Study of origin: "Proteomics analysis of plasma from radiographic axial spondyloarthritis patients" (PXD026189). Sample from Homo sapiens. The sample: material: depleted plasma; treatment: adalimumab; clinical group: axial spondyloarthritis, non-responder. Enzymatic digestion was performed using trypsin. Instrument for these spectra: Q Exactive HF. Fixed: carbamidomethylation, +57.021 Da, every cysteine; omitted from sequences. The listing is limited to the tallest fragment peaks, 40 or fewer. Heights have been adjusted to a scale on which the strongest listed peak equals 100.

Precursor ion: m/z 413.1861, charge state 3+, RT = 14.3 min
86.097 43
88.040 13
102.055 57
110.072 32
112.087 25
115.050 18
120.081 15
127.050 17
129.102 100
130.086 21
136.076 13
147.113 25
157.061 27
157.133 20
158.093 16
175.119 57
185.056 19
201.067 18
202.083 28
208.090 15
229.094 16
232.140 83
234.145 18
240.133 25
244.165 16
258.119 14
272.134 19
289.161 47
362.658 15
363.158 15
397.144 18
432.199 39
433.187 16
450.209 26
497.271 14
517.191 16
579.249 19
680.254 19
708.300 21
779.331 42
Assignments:
mz,ion
232.14,y2
102.06,imm. E
175.12,y1
779.33,y6
432.20,y3-H2O
202.08,b2
450.21,y3
112.09,imm. R-NH3
708.30,y5
579.25,y4
185.06,b2-NH3
158.09,y1-NH3
433.19,y3-NH3
Likeliest peptide: SNEKAEEW[Dioxidation]GR
Confidence: 90%
Modified residues: dioxidation on W8
Chemical formula: C50H76N16O21
Mass error: -0.5 ppm
Explained intensity: 41%
Backbone bonds with an ion: 7 of 9
Protein's organism: Homo sapiens
Residues the ladder does not order: S1-N2, E3-K4